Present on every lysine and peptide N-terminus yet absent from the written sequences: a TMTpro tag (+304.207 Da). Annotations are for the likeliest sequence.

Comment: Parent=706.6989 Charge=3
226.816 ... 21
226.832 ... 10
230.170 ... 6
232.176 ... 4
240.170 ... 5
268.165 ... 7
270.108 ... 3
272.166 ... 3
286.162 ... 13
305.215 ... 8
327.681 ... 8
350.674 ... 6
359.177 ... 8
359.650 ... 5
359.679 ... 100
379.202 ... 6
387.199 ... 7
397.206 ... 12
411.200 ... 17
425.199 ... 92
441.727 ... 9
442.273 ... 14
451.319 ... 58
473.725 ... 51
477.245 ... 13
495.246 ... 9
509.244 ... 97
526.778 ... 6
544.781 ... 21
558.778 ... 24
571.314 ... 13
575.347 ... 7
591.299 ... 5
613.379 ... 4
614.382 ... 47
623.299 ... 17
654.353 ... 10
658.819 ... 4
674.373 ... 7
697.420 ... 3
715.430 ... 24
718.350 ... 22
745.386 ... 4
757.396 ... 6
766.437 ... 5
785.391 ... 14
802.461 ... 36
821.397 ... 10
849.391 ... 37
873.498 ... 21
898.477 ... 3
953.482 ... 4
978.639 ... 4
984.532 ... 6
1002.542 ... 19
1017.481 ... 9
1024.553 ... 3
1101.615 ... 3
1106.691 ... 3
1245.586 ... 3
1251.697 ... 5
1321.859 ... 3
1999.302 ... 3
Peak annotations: 451.319: y(1) | 614.382: y(2) | 715.430: y(3) | 802.461: y(4) | 873.498: y(5) | 1002.542: y(6) | 1101.615: y(7) | 442.273: b(1) | 571.314: b(2) | 286.162: b(2)++ | 718.350: b(3) | 359.679: b(3)++ | 849.391: b(4) | 425.199: b(4)++ | 473.725: b(5)++ | 1017.481: b(6) | 509.244: b(6)++ | 558.778: b(7)++ | 1245.586: b(8) | 623.299: b(8)++ | 658.819: b(9)++ | 697.420: y(3)-H2O | 984.532: y(6)-H2O | 1251.697: y(9)-H2O | 654.353: b(3)-CH4SO | 350.674: b(3)-H2O++ | 785.391: b(4)-CH4SO | 953.482: b(6)-CH4SO | 821.397: a(4) | 268.165: internal PAV | 397.206: internal PAVE | 305.215: cleaved tag
Peptide matches:
* HEM[Oxidation]MPAVEASTYK, 99%
PTMs: oxidation on M3 | Formula: C80[13C]14H150N18[15N]4O28S2 | Precursor mass error: -1.6 ppm | Share of listed intensity explained: 78% | Source protein: Uncharacterized protein (Bd2058, Q6MLF3) | Protein positions: 97-109 | Species: Bdellovibrio bacteriovorus | Neutral mass: 2117.075 Da

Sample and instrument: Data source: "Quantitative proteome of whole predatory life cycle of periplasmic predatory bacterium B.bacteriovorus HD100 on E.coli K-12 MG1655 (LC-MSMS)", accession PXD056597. The sample material stems from Bdellovibrio bacteriovorus HD100. Experimental condition: strain: HD100 and K-12 MG1655; material: cell pellet; genotype: wild type; medium: Ca/HEPES buffer. The protease here was trypsin. MS used: Orbitrap Fusion Lumos.